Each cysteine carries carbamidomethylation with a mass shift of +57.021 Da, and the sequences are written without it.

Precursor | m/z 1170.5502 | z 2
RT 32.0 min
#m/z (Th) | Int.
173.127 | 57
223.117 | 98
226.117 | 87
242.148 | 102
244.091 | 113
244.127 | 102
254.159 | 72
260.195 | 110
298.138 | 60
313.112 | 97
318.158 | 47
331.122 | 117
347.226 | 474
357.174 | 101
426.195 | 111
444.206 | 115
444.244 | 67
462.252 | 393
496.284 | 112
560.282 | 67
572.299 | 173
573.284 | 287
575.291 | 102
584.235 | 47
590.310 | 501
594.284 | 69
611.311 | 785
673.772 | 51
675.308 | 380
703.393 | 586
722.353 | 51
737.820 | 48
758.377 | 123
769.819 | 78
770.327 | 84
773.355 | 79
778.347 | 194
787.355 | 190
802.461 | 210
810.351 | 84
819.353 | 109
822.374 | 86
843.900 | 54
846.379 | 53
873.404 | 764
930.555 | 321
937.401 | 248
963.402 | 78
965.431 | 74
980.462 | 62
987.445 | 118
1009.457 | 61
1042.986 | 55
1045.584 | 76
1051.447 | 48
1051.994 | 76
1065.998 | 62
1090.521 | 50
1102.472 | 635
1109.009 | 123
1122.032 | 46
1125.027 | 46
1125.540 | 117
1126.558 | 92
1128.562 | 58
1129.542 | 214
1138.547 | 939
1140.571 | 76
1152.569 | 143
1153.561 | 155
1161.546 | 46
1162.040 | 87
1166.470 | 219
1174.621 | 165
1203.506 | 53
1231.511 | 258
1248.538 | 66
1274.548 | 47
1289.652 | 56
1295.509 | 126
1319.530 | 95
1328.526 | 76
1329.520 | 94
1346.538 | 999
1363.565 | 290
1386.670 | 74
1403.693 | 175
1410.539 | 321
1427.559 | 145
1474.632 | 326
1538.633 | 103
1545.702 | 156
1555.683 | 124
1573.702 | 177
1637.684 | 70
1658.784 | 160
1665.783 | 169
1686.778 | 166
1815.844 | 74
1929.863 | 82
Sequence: M(ox)RLE(me)DFDNDEDKVIQDSLK
Match confidence: 0.70
Runners-up: M(ox)R(me)LEDFDNDEDKVIQDSLK (0.20)
Too few site-determining ions to place the modification firmly.
Source protein: Cytokinin riboside 5'-monophosphate phosphoribohydrolase (Fjoh_4510, A5FBB5)
Observed mass: 2339.086 Da
Identified fragments (top candidate): y2 = 260.195, internal QDS-18 = 313.112, internal QDS = 331.122, y3 = 347.226, internal IQD = 357.174, internal IQDS = 444.206, y4-18 = 444.244, y4 = 462.252, b4-64 = 496.284, b4 = 560.282, y5-18 = 572.299, y5-17 = 573.284, y5 = 590.310, b5-64 = 611.311, b5 = 675.308, y6 = 703.393, b6-64 = 758.377, b12^2 = 769.819, b12^2 iso1 = 770.327, y7 = 802.461, b13-18^2 = 810.351, b13^2 = 819.353, b6 = 822.374, b7-64 = 873.404, y8 = 930.555, b7 = 937.401, b8-64 = 987.445, y9 = 1045.584, b8 = 1051.447, b9-64 = 1102.472, prec-64^2 = 1138.547, prec-18^2 = 1161.546, prec-17^2 = 1162.040, b9 = 1166.470, y10 = 1174.621, b10-64 = 1231.511, y11 = 1289.652, b10 = 1295.509, b11-64 = 1346.538, y12-17 = 1386.670, y12 = 1403.693, b11 = 1410.539, b12-64 = 1474.632, b12 = 1538.633, b13-64 = 1573.702, y14 = 1665.783, b14-64 = 1686.778, b16-64 = 1929.863

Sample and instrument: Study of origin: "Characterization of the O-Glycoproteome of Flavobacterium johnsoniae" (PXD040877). Taxon: Flavobacterium johnsoniae UW101. Sample conditions: strain: UW101; material: soluble fraction; extract: SDS-PAGE gel bands, trypsin digest. The digestion used trypsin. Spectrometer: Orbitrap Fusion Lumos.